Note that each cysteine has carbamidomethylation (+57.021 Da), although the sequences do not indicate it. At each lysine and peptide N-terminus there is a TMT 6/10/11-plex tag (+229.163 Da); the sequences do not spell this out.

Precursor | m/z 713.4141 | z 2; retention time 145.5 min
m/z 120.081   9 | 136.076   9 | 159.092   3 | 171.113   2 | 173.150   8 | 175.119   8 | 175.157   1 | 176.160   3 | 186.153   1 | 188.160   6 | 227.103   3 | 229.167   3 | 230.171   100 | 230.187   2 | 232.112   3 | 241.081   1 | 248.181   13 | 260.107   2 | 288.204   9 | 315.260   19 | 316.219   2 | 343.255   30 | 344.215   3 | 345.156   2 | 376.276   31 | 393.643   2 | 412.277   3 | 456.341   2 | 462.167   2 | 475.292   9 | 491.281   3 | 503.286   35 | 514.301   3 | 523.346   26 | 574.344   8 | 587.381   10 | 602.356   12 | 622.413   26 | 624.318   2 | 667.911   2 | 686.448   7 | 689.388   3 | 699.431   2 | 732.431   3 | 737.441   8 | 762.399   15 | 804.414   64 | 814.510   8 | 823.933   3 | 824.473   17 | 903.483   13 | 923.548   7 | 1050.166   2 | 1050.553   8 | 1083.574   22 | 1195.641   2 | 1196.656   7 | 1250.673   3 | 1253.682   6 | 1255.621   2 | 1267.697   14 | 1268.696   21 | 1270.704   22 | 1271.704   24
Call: LCVSDVFK, 99%
Elemental formula: C59[13C]8H110N12[15N]2O17S
Monoisotopic mass: 1424.8103 Da
Bond coverage: 7 of 7
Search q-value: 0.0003
Taxon: Homo sapiens
Peak assignments: 120.081 immonium F | 230.171 cleaved tag | 232.112 int CV-CO | 260.107 int CV | 315.260 a1 | 343.255 b1 | 376.276 y1 | 462.167 int CVSD | 475.292 a2 | 503.286 b2 | 523.346 y2 | 602.356 b3 | 622.413 y3 | 689.388 b4 | 737.441 y4 | 804.414 b5 | 824.473 y5 | 903.483 b6 | 923.548 y6 | 1050.553 b7 | 1083.574 y7

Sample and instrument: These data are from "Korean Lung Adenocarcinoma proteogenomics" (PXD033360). The sample was obtained from Homo sapiens. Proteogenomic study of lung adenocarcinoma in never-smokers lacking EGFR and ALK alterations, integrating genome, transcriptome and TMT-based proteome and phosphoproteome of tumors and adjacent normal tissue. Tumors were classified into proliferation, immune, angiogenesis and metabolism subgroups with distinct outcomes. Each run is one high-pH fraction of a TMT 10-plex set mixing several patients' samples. Sample details: material: lung tissue; clinical group: never-smoker lung adenocarcinoma without EGFR or ALK alteration; extract: tryptic peptides, high-pH reversed-phase fraction, global proteome; fraction: 12. The enzyme used for digestion was trypsin. Instrument: Q Exactive, HCD.